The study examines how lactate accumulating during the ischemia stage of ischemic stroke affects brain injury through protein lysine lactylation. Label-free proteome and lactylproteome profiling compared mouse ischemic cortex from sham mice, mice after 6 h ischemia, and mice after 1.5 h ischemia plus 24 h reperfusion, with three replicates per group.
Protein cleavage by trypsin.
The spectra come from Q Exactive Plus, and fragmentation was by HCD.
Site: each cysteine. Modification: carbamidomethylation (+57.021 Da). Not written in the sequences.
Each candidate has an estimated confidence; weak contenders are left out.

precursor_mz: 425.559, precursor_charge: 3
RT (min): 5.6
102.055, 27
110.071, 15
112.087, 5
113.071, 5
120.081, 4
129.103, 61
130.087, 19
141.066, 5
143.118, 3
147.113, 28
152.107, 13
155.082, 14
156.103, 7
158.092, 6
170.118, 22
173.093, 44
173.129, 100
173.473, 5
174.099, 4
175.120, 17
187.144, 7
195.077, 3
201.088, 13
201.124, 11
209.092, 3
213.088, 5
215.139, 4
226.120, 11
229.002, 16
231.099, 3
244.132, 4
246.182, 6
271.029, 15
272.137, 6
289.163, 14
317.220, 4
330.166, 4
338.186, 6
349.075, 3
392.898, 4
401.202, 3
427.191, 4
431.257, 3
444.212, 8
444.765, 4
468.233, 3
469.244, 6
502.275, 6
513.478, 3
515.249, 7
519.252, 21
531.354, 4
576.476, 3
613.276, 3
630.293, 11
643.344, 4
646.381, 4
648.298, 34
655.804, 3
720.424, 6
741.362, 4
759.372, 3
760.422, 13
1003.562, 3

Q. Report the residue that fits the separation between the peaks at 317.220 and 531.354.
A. Delta = 214.134; match: lysine (K) with hydroxyisobutyrylation (residue mass 214.132).

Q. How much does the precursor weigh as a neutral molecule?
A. Neutral mass: 1273.655 Da; formula: (m/z − 1.00728) × 3.

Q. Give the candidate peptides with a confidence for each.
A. AEADKNDK(hib)AVK (confidence 0.90)

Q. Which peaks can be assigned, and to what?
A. imm. E 102.06, y(1)-H2O 129.10, y(1)-NH3 130.09, y(1) 147.11, a(2) 173.09, b(2) 201.09, a(3) 244.13, y(2) 246.18, y(3) 317.22, internal DK(hib)A 401.20, internal NDK(hib) 444.21, y(7)++ 444.77, y(8)++ 502.28, b(5) 515.25, y(4) 531.35, y(5) 646.38, y(6) 760.42

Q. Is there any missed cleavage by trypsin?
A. 1: after K5.